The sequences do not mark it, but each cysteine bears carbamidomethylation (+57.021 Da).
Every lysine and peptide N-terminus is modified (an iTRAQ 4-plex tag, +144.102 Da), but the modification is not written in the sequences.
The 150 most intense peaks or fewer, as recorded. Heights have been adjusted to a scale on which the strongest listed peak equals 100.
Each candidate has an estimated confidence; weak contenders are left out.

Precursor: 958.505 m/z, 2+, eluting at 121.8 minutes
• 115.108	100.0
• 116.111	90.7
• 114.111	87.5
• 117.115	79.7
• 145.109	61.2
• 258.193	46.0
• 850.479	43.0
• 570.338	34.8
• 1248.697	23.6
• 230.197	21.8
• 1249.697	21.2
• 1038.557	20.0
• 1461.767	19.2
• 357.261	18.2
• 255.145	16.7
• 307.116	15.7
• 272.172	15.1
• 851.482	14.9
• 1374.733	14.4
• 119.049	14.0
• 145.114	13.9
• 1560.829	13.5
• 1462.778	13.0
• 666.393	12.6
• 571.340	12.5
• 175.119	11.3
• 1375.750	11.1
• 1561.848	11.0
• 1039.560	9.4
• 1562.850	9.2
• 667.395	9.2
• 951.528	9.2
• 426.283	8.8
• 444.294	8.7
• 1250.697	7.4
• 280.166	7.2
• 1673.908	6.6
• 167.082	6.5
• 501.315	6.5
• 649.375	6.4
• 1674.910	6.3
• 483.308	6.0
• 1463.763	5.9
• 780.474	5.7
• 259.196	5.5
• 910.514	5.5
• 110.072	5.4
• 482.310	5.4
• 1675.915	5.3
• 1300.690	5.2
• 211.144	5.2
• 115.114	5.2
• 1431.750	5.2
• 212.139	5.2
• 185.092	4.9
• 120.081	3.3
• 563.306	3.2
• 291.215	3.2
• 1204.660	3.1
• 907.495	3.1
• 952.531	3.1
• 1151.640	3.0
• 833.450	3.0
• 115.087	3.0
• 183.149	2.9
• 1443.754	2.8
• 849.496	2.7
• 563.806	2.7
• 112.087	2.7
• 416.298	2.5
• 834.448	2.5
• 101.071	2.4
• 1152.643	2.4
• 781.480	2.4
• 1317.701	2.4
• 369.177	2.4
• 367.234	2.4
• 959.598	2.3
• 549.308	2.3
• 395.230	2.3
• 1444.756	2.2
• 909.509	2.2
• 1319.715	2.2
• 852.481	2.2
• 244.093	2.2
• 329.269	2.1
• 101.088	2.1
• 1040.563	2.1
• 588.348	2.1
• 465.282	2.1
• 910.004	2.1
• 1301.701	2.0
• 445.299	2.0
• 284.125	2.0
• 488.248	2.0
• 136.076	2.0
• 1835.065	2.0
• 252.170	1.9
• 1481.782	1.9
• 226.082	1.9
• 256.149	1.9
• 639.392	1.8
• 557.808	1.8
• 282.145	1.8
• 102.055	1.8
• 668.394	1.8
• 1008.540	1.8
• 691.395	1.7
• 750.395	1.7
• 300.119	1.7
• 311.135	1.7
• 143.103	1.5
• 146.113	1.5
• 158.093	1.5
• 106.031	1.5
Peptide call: IVSGS[Phospho]PISTPSPSPLPR
Match confidence: 99%
Calculated monoisotopic mass: 1914.9938 Da
Backbone bonds with an ion: 13 of 16
Species: Mus musculus
Stretches of unproven order: P10-S11, P12-S13, P14-L15
Fragment ions: {"115.108": "reporter ion", "116.111": "reporter ion", "114.111": "reporter ion", "117.115": "reporter ion", "145.109": "whole tag", "258.193": "b1+", "850.479": "y8+", "570.338": "b5-H3PO4+", "1248.697": "y12+", "230.197": "a1+", "1249.697": "y12+ iso1", "1038.557": "y10+", "1461.767": "y15-H3PO4+", "357.261": "b2+", "255.145": "y2-NH3+", "272.172": "y2+", "851.482": "y8+ iso1", "1374.733": "y14-H3PO4+", "1560.829": "y16-H3PO4+", "1462.778": "y15-H3PO4+ iso1", "666.393": "y6+", "571.340": "b5-H3PO4+ iso1", "175.119": "y1+", "1039.560": "y10+ iso1", "667.395": "y6+ iso1", "951.528": "y9+", "426.283": "b3-H2O+", "444.294": "b3+", "1250.697": "y12+ iso2", "167.082": "internal PS-H2O", "501.315": "b4+", "483.308": "b4-H2O+", "780.474": "b7-H3PO4+", "259.196": "b1+ iso1", "482.310": "y4+", "211.144": "internal PI", "115.114": "reporter ion", "185.092": "internal PS", "952.531": "y9+ iso1", "1151.640": "y11+", "833.450": "y8-NH3+", "183.149": "internal PI-CO", "112.087": "imm(R-NH3)", "416.298": "a3+", "834.448": "y8-NH3+ iso1", "1152.643": "y11+ iso1", "781.480": "b7-H3PO4+ iso1", "369.177": "internal PSPS", "395.230": "internal PSPL", "909.509": "p-H3PO4++", "852.481": "y8+ iso2", "329.269": "a2+", "1040.563": "y10+ iso2", "465.282": "y4-NH3+", "910.004": "p-H3PO4++ iso1", "445.299": "b3+ iso1", "256.149": "y2-NH3+ iso1", "282.145": "internal PSP", "668.394": "y6+ iso2", "146.113": "whole tag iso1", "158.093": "y1-NH3+"}

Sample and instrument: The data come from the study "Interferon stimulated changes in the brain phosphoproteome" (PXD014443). Organism of origin: Mus musculus. Conditions of this sample: material: primary astrocytes; extract: singly phosphorylated peptides; fraction: 2. Protease used: trypsin. The instrument used was Q Exactive.